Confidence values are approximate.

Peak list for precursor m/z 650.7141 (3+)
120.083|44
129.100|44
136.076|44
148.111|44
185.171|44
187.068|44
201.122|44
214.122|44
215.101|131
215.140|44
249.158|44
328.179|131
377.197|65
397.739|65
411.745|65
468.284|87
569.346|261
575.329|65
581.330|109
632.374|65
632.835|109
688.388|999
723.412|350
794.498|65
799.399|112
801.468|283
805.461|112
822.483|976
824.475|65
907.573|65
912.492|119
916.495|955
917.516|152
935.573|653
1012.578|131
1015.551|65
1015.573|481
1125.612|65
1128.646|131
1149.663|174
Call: KNVNLPGVIVDLPTLTEK, strong
Mods: none; Molecular formula: C88H152N22O27; Theoretical neutral mass: 1949.1197 Da; Precursor error: +0.4 ppm; Explained intensity: 80%; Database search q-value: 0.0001; Taxon: Actinidia chinensis; Order not shown by the fragments: K1-L5, P6-G7, P13-L15, T16-K18
Assignments: internal-VD at 215.101 | internal-TL at 215.140 | y3 at 377.197 | b8²⁺ at 411.745 | b9²⁺ at 468.284 | b5 at 569.346 | b11²⁺ at 575.329 | internal-PGVIVD at 581.330 | y6 at 688.388 | b7 at 723.412 | y7 at 801.468 | b8-NH3 at 805.461 | b8 at 822.483 | a9 at 907.573 | y8 at 916.495 | b9 at 935.573 | y9 at 1015.573 | y10 at 1128.646 | b11 at 1149.663

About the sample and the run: The sample under study is from Actinidia chinensis. Sample conditions: material: extracellular vesicles from pollen; treatment: germinated pollen; medium: germination medium (10% sucrose, boric acid, calcium nitrate). Cleaved with trypsin. Tandem mass spectra were obtained on TripleTOF 6600.